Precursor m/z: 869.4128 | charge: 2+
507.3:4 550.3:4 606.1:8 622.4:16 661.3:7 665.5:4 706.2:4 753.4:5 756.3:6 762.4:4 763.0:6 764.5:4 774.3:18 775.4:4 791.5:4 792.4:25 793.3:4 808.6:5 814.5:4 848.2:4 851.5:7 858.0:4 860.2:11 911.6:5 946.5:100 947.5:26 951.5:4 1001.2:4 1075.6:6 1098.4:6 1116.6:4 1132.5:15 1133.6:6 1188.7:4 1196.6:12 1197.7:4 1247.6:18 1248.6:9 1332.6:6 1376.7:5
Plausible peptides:
- LTFEDGEPNIDTSATK 99%
Modifications: none; Theoretical neutral mass: 1736.8105 Da; Precursor mass error: +0.3 ppm; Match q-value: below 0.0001; Neutral mass: 1736.811 Da; Residues the ladder does not order: L1-T2, P8-I10, S13-K16
Fragment ions:
507.3 4 y5+
550.3 4 ?
606.1 8 ?
622.4 16 y6+
661.3 7 ?
665.5 4 ?
706.2 4 ?
753.4 5 ?
756.3 6 ?
762.4 4 y14++
763.0 6 ?
764.5 4 a7+
774.3 18 b7-H2O+
775.4 4 ?
791.5 4 ?
792.4 25 b7+
793.3 4 b7+ isotope
808.6 5 ?
814.5 4 ?
848.2 4 ?
851.5 7 ?
858.0 4 ?
860.2 11 p-H2O++
911.6 5 ?
946.5 100 y9+
947.5 26 y9+ isotope
951.5 4 ?
1001.2 4 ?
1075.6 6 y10+
1098.4 6 ?
1116.6 4 b10+
1132.5 15 y11+
1133.6 6 y11+ isotope
1188.7 4 ?
1196.6 12 ?
1197.7 4 ?
1247.6 18 y12+
1248.6 9 y12+ isotope
1332.6 6 b12+
1376.7 5 y13+

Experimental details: Species listed for the study: Bathymodiolus thermophilus and Bathymodiolus azoricus. Recorded for this sample: material: gill tissue. Enzyme used for proteolysis: trypsin. Fragments were measured at unit resolution, so match them within 0.5 m/z.